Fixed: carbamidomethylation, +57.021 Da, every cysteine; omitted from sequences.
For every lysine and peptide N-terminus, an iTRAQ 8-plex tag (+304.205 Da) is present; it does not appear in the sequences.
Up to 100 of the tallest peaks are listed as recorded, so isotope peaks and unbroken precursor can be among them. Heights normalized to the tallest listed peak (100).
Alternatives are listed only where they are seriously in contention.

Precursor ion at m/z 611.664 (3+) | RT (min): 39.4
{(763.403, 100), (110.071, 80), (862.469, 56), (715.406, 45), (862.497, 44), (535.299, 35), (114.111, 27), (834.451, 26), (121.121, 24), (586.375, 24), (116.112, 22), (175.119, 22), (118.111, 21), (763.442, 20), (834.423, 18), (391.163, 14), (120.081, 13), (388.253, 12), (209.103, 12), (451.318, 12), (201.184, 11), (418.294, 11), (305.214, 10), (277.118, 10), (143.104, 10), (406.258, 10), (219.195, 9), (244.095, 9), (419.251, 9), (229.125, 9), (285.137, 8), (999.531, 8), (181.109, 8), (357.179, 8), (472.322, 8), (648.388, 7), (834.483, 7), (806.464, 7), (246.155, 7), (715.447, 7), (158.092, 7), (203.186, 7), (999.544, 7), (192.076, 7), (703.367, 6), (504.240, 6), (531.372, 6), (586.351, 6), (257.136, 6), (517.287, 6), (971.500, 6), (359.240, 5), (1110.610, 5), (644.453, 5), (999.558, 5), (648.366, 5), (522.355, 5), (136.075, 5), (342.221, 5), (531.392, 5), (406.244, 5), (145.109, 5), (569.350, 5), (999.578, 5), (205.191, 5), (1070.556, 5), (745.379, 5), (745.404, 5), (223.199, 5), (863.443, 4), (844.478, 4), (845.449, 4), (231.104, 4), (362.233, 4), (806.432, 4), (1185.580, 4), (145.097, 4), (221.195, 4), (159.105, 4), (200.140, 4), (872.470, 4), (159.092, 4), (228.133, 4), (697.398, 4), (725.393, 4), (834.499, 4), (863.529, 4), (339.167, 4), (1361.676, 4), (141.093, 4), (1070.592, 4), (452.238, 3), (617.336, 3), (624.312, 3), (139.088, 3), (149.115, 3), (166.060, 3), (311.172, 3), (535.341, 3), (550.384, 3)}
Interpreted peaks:
110.071: imm. H
114.111: tag reporter
116.112: tag reporter
118.111: tag reporter
121.121: tag reporter
158.092: y1-NH3
175.119: y1
181.109: int. AH-CO
200.140: int. NL-CO
209.103: int. AH
228.133: int. NL
229.125: y2-NH3
246.155: y2
277.118: int. FE
305.214: intact tag
359.240: y3
391.163: int. FEN
406.258: b1
472.322: y4
504.240: int. FENL
517.287: b2-H2O
535.299: b2
569.350: y5-NH3
586.375: y5
624.312: b8++
648.388: b3
697.398: y6-H2O
715.406: y6
745.404: b4-H2O
763.403: b4
834.451: b5
844.478: y7-H2O
845.449: y7-NH3
862.469: y7
971.500: b6
999.544: y8
1070.592: y9
1185.580: y10
1361.676: b9
Putative peptide: TELDAHFENLLAR (0.99)
PTMs: only the fixed ones | Formula: C74[13C]7H129N22[15N]O25 | Monoisotopic mass: 1831.9735 Da | Share of listed intensity explained: 61% | Order not shown by the fragments: none

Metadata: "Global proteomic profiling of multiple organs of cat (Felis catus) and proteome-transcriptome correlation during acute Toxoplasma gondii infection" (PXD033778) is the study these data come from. This one is from Felis catus. Recorded for this sample: time: 7 days post-infection. The protein sample was treated with trypsin for digestion. Instrument of acquisition: TripleTOF 5600.